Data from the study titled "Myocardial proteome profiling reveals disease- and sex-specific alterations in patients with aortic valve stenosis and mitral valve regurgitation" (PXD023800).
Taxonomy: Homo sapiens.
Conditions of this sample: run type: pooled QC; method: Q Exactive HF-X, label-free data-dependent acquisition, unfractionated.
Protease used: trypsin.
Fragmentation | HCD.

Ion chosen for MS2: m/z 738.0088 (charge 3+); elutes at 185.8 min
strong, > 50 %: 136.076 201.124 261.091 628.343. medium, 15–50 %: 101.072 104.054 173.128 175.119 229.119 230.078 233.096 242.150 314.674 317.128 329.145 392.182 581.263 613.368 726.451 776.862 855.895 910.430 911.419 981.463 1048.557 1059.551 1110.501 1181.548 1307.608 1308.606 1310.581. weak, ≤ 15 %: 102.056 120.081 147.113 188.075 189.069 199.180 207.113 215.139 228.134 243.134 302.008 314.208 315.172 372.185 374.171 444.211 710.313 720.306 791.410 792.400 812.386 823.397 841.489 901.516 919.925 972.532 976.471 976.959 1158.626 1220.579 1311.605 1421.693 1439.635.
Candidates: {"MELQSALEEAEASLEHEE(-18.01)GK": "65%", "MELQSALEEAEASLEHE(-18.01)EGK": "20%"}
Same sequence; the site is what is uncertain.
Organism: Homo sapiens | Measured neutral mass: 2211.005 Da
Labelled peaks (first sequence): 147.113: y1 | 315.172: y3 | 444.211: y4 | 581.263: y5 | 710.313: y6 | 823.397: y7 | 910.430: y8 | 981.463: y9 | 1110.501: y10 | 1181.548: y11 | 1310.581: y12 | 1439.635: y13 | 776.862: y14 2+ | 812.386: y15 2+ | 855.895: y16 2+ | 919.925: y17 2+ | 976.471: y18 2+ | 261.091: b2 | 374.171: b3 | 911.419: y17-NH3 2+ | 233.096: a2 | 101.072: imm. Q | 102.056: imm. E | 104.054: imm. M